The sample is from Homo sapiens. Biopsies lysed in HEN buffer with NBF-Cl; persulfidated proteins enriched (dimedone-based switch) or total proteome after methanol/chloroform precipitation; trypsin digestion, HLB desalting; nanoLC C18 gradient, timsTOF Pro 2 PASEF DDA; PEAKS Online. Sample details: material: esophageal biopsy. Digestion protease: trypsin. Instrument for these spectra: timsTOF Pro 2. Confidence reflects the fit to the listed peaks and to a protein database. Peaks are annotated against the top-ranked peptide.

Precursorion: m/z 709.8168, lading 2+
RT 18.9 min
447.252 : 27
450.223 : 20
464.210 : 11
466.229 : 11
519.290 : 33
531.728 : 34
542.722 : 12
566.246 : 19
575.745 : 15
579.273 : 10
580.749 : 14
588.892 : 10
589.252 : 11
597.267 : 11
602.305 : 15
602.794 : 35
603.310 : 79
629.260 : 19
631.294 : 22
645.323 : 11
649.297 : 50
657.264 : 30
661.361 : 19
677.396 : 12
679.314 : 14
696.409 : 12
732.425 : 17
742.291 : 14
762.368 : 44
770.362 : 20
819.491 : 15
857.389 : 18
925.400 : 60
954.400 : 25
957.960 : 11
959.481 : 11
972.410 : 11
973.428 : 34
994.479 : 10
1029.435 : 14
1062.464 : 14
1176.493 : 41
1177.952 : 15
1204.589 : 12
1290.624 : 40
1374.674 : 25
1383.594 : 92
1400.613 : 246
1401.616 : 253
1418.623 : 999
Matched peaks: 1418.623 p | 925.400 y8 | 649.297 y6 | 762.368 y7 | 1176.493 y10 | 531.728 y9++ | 657.264 b5 | 954.400 b8-H2O | 770.362 b6 | 857.389 b7 | 1062.464 y9 | 972.410 b8
Hits:
1) ELNHM(diox)LSDTGNR (0.40)
Neutral mass: 1417.619 Da